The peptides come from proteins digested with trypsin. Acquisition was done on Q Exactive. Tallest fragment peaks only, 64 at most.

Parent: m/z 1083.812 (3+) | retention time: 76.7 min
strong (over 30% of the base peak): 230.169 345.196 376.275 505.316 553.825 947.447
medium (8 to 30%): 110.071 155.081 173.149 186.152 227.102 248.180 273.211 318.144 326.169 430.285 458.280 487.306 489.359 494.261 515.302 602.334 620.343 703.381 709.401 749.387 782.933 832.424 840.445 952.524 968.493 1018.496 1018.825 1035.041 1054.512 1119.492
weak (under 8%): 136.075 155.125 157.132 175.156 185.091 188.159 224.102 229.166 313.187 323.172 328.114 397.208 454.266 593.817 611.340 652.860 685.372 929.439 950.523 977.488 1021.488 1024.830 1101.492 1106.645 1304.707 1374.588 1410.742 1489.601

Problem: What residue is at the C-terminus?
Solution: It is lysine (K).

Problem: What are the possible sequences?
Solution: (tmt)-DLGSTEDGDGT(ph)DDFLT(ph)DK(tmt)EDEK(tmt), 99%

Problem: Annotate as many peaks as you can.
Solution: 230.17 [whole tag]; 345.20 [b(1)]; 505.32 [y(2)]; 553.83 [y(5)^2]; 947.45 [b(7)]; 376.28 [y(1)]; 602.33 [b(4)]; 1119.49 [b(9)]; 782.93 [y(9)-H3PO4^2]; 515.30 [b(3)]; 458.28 [b(2)]; 430.29 [a(2)]; 620.34 [y(3)]; 832.42 [b(6)]; 487.31 [a(3)]; 840.45 [y(10)-H3PO4^2]; 703.38 [b(5)]; 749.39 [y(4)]; 709.40 [y(8)-H3PO4^2]; 1101.49 [b(9)-H2O]; 1304.71 [y(7)-H3PO4]; 611.34 [y(6)^2]; 929.44 [b(7)-H2O]; 652.86 [y(7)-H3PO4^2]; 1374.59 [b(12)-H3PO4]; 685.37 [b(5)-H2O]; 1106.65 [y(5)]; 1489.60 [b(13)-H3PO4]